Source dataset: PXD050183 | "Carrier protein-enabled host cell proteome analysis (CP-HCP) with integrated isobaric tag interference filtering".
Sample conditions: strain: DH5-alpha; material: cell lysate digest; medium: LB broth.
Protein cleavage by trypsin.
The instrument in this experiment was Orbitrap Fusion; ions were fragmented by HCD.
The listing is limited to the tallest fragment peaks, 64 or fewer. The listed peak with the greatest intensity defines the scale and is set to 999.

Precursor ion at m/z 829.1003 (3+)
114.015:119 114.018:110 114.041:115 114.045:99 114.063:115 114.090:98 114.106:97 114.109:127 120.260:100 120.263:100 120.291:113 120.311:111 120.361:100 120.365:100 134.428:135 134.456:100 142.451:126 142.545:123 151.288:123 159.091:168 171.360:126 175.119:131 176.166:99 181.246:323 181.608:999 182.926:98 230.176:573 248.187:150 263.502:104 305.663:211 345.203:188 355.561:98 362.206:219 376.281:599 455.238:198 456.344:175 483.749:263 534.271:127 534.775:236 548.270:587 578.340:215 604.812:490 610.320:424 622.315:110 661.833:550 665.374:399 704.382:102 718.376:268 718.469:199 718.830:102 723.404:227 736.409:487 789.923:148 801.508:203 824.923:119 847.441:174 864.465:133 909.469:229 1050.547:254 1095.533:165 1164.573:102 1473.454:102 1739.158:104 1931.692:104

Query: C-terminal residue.
Lysine [K].

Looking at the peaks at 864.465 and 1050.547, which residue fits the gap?
The residue matching the gap of 186.082 is tryptophan (W), residue mass 186.079.

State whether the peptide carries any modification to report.
Affirmative: a TMT 6/10/11-plex tag on the N-terminus and a TMT 6/10/11-plex tag on K18.

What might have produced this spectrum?
[+229.1629]-DQHIADGELNLWQASSDK[+229.1629]
Reliability: 99%

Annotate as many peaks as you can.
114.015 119 ?
114.018 110 ?
114.041 115 ?
114.045 99 ?
114.063 115 ?
114.090 98 ?
114.106 97 ?
114.109 127 ?
120.260 100 ?
120.263 100 ?
120.291 113 ?
120.311 111 ?
120.361 100 ?
120.365 100 ?
134.428 135 ?
134.456 100 ?
142.451 126 ?
142.545 123 ?
151.288 123 ?
159.091 168 imm. W
171.360 126 ?
175.119 131 ?
176.166 99 ?
181.246 323 ?
181.608 999 ?
182.926 98 ?
230.176 573 ?
248.187 150 ?
263.502 104 ?
305.663 211 b3 2+
345.203 188 b1
355.561 98 ?
362.206 219 b4 2+
376.281 599 y1
455.238 198 b6 2+
456.344 175 ?
483.749 263 b7 2+
534.271 127 ?
534.775 236 ?
548.270 587 b8 2+
578.340 215 y3
604.812 490 b9 2+
610.320 424 b3
622.315 110 ?
661.833 550 b10 2+
665.374 399 y4
704.382 102 ?
718.376 268 b11 2+
718.469 199 ?
718.830 102 ?
723.404 227 b4
736.409 487 y5
789.923 148 ?
801.508 203 ?
824.923 119 ?
847.441 174 y6-NH3
864.465 133 y6
909.469 229 b6
1050.547 254 y7
1095.533 165 b8
1164.573 102 ?
1473.454 102 ?
1739.158 104 ?
1931.692 104 ?

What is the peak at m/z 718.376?
m/z 718.376 corresponds to b11 2+, i.e. the first 11 residues (DQHIADGELNL), charge 2+.

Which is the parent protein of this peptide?
L-glyceraldehyde 3-phosphate reductase (gpr, Q8X529), residues 329 to 346.

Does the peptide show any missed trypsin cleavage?
It has none.

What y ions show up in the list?
y1, y3, y4, y5, y6 and y7.